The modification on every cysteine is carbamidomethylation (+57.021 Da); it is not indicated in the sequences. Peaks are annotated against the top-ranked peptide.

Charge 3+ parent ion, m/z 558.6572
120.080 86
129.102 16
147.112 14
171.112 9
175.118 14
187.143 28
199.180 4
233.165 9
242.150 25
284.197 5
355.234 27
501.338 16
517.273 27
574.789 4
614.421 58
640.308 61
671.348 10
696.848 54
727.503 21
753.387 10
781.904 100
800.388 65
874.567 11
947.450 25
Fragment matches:
147.11	y1 +K
187.14	y3^2 +LI
501.34	y4 +Q
614.42	y5 +I
727.50	y6 +L
874.57	y7 +F
671.35	b6
800.39	b7 +E
947.45	b8 +F
129.10	y1-H2O
242.15	int IQ
355.23	int LIQ
120.08	F immonium
Leading candidate: TIRQDGEFLIQLIK (good); else TLRQDGEFLLQLIK (speculative)
These differ only by I and L, which have the same mass.
Mass error: -0.9 ppm | Explained intensity: 57% | Bond coverage: 7 of 13 | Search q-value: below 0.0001 | Order not fixed by the main ion series: T1-G6

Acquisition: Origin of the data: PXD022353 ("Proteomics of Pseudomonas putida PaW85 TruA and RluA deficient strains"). The sample was taken from Pseudomonas putida KT2440. Sample details: strain: PaW85 (KT2440 isogenic); material: whole cells; genotype: wild type; medium: M9 glucose + casamino acids; time: mid-log phase. The protease used was trypsin. Instrument of acquisition: LTQ Orbitrap XL.